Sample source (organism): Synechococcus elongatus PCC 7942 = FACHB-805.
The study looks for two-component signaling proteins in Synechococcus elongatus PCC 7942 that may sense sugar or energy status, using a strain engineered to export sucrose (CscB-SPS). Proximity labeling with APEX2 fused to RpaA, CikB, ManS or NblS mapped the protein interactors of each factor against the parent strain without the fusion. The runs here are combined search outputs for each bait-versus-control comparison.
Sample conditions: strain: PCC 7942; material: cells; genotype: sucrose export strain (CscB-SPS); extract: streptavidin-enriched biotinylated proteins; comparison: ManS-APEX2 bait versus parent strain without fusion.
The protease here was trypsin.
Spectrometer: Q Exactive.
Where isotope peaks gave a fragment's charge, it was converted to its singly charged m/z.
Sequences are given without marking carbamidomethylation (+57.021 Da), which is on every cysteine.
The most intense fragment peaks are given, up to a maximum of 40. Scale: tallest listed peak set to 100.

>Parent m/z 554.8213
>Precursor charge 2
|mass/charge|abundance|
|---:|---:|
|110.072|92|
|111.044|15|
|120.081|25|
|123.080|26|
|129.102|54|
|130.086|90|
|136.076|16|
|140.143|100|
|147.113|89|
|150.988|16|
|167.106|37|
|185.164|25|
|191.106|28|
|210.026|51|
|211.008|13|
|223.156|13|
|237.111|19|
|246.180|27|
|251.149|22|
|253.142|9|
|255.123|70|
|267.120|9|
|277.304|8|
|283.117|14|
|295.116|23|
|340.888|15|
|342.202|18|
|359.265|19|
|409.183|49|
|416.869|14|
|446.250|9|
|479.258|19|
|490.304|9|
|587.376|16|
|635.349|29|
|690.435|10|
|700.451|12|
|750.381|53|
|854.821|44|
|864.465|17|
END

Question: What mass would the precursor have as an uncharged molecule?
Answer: M = (m/z − 1.00728) × 2 = 1107.628 Da.

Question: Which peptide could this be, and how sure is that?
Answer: N[Deamidated]GVHIIDLVK, 90%

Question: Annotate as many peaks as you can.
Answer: 110.072 [imm(H)], 129.102 [y1-H2O], 130.086 [y1-NH3], 147.113 [y1], 246.180 [y2], 342.202 [int IID], 359.265 [y3], 409.183 [b4], 479.258 [int HIID], 587.376 [y5], 635.349 [b6], 700.451 [y6], 750.381 [b7]